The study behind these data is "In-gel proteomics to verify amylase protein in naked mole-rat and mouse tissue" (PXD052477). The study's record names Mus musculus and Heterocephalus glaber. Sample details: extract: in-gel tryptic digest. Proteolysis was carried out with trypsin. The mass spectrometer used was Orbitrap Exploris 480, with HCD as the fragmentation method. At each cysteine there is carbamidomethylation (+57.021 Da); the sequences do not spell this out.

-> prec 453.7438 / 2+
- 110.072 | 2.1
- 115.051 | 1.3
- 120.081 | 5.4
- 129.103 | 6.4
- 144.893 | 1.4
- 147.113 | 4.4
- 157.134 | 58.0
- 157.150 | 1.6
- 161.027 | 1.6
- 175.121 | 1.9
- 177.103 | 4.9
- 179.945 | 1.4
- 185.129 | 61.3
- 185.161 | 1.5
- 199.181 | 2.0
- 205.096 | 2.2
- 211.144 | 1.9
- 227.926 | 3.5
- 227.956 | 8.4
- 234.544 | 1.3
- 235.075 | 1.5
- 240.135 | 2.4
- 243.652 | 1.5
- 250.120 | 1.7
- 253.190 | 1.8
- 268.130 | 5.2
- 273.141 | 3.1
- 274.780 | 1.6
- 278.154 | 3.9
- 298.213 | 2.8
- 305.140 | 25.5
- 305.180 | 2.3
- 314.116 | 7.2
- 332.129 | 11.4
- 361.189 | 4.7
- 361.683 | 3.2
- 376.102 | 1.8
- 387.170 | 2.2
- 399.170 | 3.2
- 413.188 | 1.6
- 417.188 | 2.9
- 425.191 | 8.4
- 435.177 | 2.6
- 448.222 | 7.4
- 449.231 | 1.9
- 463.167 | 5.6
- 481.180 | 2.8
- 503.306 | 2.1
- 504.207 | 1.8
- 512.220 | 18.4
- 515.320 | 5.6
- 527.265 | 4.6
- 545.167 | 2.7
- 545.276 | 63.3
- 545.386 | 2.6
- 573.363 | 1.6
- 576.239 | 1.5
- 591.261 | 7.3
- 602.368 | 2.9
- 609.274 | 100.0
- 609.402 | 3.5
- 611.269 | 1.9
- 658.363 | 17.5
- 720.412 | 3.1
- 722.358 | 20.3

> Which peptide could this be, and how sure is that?
ALLPSM[+15.9949]MK (strong); alternatively ALLPSMM[+15.9949]K (very weak)
These differ only in where the modification sits.

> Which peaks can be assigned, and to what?
y5	609.27
y5-CH4SO	545.28
b2	185.13
a2	157.13
y5 2+	305.14
y6	722.36
y4	512.22
y6-CH4SO	658.36
int(PSM[+15.9949])	332.13
y3	425.19
y4-CH4SO	448.22
y5-H2O	591.26
int(PSM[+15.9949]-H2O)	314.12
y1-H2O	129.10
int(PSM[+15.9949]M)	463.17
y3-CH4SO	361.19
y1	147.11
y2	278.15
y6 2+	361.68
y5-CH4SO 2+	273.14
b3	298.21
int(LP)	211.14
int(SM[+15.9949])	235.08